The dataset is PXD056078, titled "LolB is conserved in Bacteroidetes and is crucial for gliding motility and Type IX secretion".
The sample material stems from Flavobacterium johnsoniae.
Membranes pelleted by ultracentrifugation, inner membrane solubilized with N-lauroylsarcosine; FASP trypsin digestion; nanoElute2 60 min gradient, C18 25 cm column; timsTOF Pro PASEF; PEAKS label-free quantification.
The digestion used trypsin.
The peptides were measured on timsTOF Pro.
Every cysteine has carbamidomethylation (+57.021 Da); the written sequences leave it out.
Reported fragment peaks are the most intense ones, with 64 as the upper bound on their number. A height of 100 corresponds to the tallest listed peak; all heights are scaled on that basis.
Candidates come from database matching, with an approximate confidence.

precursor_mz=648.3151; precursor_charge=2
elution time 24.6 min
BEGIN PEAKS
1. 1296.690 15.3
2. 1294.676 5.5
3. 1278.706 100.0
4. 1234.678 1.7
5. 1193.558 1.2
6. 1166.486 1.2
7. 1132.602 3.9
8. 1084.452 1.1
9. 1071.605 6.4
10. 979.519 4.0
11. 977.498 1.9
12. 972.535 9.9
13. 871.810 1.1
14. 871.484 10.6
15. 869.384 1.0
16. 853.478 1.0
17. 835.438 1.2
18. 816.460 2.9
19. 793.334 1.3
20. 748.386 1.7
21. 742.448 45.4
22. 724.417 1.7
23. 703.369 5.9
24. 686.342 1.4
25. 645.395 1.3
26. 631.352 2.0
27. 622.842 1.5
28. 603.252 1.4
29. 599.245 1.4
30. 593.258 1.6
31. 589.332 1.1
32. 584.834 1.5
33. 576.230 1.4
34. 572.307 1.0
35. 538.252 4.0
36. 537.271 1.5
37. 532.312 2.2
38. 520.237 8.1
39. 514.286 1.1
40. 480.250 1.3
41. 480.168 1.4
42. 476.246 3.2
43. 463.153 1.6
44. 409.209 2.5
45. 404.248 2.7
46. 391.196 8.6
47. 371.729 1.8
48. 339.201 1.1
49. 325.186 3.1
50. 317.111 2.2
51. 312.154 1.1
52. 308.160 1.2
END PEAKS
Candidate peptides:
* NSDYLNISQNK - 90%
Chemical formula: C54H86N16O21 | Calculated mass: 1294.6153 Da | Precursor error: +0.2 ppm | Backbone bonds with an ion: 5 of 10 | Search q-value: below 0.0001
Ions assigned:
BEGIN PEAKS
1. 1296.690 15.3 "?"
2. 1294.676 5.5 "?"
3. 1278.706 100.0 "?"
4. 1234.678 1.7 "?"
5. 1193.558 1.2 "?"
6. 1166.486 1.2 "?"
7. 1132.602 3.9 "?"
8. 1084.452 1.1 "?"
9. 1071.605 6.4 "?"
10. 979.519 4.0 "y8"
11. 977.498 1.9 "?"
12. 972.535 9.9 "?"
13. 871.810 1.1 "?"
14. 871.484 10.6 "?"
15. 869.384 1.0 "?"
16. 853.478 1.0 "?"
17. 835.438 1.2 "?"
18. 816.460 2.9 "y7"
19. 793.334 1.3 "?"
20. 748.386 1.7 "?"
21. 742.448 45.4 "?"
22. 724.417 1.7 "?"
23. 703.369 5.9 "y6"
24. 686.342 1.4 "y6-NH3"
25. 645.395 1.3 "?"
26. 631.352 2.0 "?"
27. 622.842 1.5 "?"
28. 603.252 1.4 "?"
29. 599.245 1.4 "?"
30. 593.258 1.6 "b5"
31. 589.332 1.1 "y5"
32. 584.834 1.5 "?"
33. 576.230 1.4 "b5-NH3"
34. 572.307 1.0 "y5-NH3"
35. 538.252 4.0 "?"
36. 537.271 1.5 "?"
37. 532.312 2.2 "?"
38. 520.237 8.1 "?"
39. 514.286 1.1 "?"
40. 480.250 1.3 "?"
41. 480.168 1.4 "b4"
42. 476.246 3.2 "y4"
43. 463.153 1.6 "b4-NH3"
44. 409.209 2.5 "?"
45. 404.248 2.7 "?"
46. 391.196 8.6 "?"
47. 371.729 1.8 "?"
48. 339.201 1.1 "?"
49. 325.186 3.1 "?"
50. 317.111 2.2 "b3"
51. 312.154 1.1 "?"
52. 308.160 1.2 "?"
END PEAKS
Looks chimeric with: QPVTEPLQTGVK/2 at m/z 648.86, with b3 325.186, y4 404.248, y5 532.312, y6 645.395, y7 742.448, y8 871.484, y9 972.535, y10 1071.605